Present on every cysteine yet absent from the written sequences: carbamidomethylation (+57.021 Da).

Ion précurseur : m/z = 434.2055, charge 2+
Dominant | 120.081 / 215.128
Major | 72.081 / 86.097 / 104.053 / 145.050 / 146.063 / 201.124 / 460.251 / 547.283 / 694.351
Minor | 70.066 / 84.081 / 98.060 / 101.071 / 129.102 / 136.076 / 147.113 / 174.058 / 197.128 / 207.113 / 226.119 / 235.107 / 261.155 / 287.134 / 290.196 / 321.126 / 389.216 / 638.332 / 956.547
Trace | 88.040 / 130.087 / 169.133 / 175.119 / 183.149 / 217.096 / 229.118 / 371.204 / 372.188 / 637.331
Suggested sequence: [Acetyl]-MFSAQNK [99%]
Modified residues: acetylation on the N-terminus
Chemical formula: C37H58N10O12S
Calculated monoisotopic mass: 866.3956 Da
Explained intensity: 55%
Measured neutral mass: 866.396 Da
Order not shown by the fragments: none
Annotation: {"imm. K-NH3": 84.08, "imm. Q": 101.07, "imm. M": 104.05, "imm. F": 120.08, "y1-H2O": 129.10, "y1-NH3": 130.09, "a1": 146.06, "y1": 147.11, "b1": 174.06, "internal FS-CO": 207.11, "internal FS-H2O": 217.10, "internal FS": 235.11, "y2": 261.16, "internal SAQ": 287.13, "b2": 321.13, "y3-H2O": 371.20, "y3-NH3": 372.19, "y3": 389.22, "y4": 460.25, "y5": 547.28, "y6": 694.35}

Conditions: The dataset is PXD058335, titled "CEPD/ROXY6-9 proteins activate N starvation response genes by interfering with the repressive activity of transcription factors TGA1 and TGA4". Biological source: Arabidopsis thaliana. Experimental condition: strain: Col-0; material: root; treatment: biotin 150 µM, 1 h; extract: streptavidin pull-down of biotinylated proteins. Digestion: trypsin. Which instrument? Q Exactive HF. The peak lists were processed by MaxQuant, which moves fragments of known charge to their 1+ m/z.